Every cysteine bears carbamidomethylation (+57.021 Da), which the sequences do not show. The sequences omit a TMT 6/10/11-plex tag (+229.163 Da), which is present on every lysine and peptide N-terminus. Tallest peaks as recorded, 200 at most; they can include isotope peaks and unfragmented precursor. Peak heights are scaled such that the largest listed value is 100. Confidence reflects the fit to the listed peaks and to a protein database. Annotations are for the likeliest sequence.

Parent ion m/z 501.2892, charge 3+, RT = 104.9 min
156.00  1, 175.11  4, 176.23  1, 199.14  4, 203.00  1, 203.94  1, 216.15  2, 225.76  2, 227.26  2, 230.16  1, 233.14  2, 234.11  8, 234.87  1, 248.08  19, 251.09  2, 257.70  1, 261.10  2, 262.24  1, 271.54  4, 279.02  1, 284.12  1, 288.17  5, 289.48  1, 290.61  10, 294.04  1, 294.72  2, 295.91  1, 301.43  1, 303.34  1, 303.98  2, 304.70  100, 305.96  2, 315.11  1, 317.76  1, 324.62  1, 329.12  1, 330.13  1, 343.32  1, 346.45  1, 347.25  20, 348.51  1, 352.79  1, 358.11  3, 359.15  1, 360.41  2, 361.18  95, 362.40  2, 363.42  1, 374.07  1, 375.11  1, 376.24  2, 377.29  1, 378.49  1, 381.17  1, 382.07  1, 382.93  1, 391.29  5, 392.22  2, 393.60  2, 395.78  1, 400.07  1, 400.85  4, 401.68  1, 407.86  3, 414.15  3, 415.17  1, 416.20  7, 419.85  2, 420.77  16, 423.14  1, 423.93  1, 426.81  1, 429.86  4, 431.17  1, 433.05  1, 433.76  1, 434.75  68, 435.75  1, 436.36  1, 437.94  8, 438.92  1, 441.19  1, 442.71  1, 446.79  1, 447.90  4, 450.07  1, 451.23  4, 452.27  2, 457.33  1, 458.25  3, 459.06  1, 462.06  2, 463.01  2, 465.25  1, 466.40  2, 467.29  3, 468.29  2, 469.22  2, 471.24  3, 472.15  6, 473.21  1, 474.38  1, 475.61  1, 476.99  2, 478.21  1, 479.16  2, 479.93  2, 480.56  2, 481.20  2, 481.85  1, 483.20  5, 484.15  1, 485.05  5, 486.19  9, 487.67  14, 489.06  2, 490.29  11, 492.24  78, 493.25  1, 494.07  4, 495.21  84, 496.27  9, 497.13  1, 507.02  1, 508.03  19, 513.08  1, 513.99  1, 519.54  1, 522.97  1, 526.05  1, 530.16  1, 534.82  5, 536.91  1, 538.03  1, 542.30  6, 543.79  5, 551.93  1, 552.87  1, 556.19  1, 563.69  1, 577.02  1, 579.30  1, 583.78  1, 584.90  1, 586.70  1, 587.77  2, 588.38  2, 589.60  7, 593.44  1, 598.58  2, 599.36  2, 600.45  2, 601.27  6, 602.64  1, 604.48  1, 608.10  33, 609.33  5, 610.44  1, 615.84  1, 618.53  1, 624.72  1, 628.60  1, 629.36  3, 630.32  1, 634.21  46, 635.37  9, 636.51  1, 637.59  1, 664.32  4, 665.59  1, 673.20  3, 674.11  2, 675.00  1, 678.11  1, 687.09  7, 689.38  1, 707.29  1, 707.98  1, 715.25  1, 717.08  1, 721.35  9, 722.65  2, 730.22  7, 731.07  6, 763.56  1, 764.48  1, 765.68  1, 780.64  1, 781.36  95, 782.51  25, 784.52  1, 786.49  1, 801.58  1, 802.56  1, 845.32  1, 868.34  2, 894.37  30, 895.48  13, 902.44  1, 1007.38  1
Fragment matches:
- 175.11: y1 +R
- 288.17: y2 +I
- 416.20: y3 +Q
- 634.21: y5 +MS
- 781.36: y6 +F
- 391.29: y6²⁺
- 894.37: y7 +L
- 358.11: b1 +Q
- 495.21: b2 +H
- 248.08: b2²⁺
- 304.70: b3²⁺ +L
- 721.35: b4 +L
- 361.18: b4²⁺
- 434.75: b5²⁺ +F
- 543.79: b7²⁺ +MS
- 608.10: b8²⁺ +Q
- 664.32: b9²⁺ +I
- 486.19: y4-NH3
- 467.29: a2
- 496.27: b2 13C
- 635.37: y5 13C
- 782.51: y6 13C
- 895.48: y7 13C
Proposed peptide: QHLLFMSQIR, 99%
Calculated mass: 1500.8438 Da
Share of listed intensity explained: 60%
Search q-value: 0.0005

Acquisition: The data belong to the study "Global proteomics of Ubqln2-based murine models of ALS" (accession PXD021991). The study's record names Homo sapiens and Mus musculus. Sample details: material: hippocampus; tmt channels: Ubqln2 knockout and wild type littermates mixed; method: TMT10-plex SPS-MS3, Orbitrap Fusion; fraction: 8. Cleavage enzyme: trypsin. Tandem mass spectra were obtained by CID. Expect fragment mass errors of up to 0.5 m/z.